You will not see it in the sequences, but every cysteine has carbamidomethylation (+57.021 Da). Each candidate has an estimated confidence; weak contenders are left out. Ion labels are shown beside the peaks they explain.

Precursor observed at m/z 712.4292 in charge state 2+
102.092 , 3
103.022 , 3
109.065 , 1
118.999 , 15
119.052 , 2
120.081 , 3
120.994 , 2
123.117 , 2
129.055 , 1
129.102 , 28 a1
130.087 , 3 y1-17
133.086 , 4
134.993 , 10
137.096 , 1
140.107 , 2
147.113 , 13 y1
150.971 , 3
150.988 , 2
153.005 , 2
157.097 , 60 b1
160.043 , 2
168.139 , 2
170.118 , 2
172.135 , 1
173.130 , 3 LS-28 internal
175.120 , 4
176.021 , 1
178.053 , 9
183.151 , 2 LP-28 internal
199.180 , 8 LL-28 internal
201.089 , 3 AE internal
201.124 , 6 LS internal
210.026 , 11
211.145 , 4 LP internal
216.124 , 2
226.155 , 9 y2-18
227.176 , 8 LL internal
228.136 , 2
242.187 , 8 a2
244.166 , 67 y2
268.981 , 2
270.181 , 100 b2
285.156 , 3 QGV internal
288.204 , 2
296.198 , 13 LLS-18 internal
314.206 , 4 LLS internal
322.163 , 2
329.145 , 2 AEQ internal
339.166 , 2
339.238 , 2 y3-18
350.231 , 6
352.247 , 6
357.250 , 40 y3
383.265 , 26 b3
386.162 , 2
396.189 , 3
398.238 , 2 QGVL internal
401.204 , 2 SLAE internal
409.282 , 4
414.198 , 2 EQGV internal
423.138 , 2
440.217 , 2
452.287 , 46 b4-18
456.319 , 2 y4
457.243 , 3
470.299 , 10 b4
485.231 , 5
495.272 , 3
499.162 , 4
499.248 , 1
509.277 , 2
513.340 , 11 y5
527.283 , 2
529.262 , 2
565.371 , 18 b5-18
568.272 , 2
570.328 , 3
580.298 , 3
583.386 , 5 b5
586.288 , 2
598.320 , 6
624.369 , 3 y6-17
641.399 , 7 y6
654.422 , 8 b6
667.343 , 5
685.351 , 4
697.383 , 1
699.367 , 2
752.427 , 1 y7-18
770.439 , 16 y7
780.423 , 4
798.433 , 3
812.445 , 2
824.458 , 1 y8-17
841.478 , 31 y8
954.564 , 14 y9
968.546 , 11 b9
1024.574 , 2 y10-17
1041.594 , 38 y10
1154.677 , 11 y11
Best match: (carb)-LLLSLAEQGVLPK [0.90]
Mods: carbamylation on the N-terminus; Molecular formula: C65H114N16O19; Bond coverage: 12 of 12; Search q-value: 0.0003; Protein match: Valine/tyrosine/tryptophan amino-acid permease 1 (TAT1, P38085); Protein positions: 399-411; Species: Saccharomyces cerevisiae; Measured neutral mass: 1422.844 Da

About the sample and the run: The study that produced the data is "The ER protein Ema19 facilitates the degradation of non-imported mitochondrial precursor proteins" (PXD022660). The study covers Chlamydomonas reinhardtii and Saccharomyces cerevisiae. Sample conditions: material: cell lysate; medium: full medium with 2% glucose; extract: GFP-Trap co-immunoprecipitation, on-bead tryptic digest. The sample was digested using trypsin. The data come from Q Exactive HF. Processing: isotope clusters collapsed and converted to charge 1; other peaks left as measured.